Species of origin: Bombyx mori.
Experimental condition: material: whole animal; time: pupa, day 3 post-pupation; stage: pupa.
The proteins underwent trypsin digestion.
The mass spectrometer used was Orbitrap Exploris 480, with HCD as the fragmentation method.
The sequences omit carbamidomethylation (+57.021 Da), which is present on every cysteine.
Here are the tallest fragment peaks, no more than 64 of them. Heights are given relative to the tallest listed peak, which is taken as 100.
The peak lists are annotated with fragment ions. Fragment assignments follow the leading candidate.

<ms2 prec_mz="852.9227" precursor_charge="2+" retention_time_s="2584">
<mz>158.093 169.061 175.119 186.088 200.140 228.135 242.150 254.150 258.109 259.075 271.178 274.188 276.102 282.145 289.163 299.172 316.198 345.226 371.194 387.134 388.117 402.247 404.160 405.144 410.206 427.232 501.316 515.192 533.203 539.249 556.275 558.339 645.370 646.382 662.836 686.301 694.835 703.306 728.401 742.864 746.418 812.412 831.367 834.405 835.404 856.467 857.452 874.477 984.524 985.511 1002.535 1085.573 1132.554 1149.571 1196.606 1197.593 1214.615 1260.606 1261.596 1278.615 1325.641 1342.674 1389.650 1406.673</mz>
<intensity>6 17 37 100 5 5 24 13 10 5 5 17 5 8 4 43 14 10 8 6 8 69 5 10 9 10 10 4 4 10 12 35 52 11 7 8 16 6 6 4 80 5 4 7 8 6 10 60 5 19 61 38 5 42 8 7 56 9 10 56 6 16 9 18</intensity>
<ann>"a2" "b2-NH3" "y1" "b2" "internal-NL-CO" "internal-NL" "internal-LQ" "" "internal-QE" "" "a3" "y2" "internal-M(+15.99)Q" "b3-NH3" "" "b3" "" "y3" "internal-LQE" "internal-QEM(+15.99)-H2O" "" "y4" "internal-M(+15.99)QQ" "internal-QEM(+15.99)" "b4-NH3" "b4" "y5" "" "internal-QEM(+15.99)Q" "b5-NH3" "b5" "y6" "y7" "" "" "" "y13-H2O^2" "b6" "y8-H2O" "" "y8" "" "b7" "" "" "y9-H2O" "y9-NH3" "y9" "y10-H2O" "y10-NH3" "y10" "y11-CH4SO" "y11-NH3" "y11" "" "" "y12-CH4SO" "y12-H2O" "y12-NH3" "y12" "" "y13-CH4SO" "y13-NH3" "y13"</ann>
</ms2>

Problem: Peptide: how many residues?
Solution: 16 residues long.

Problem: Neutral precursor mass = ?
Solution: The neutral mass is 1703.831 Da, from (m/z − 1.00728) × 2.

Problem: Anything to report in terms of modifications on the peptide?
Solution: Yes (oxidation on M6).

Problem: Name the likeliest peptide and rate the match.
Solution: ANLQEM(+15.99)QQTSGVGAVR [0.99]

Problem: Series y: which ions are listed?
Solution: y1, y2, y3, y4, y5, y6, y7, y8, y9, y10, y11, y12 and y13.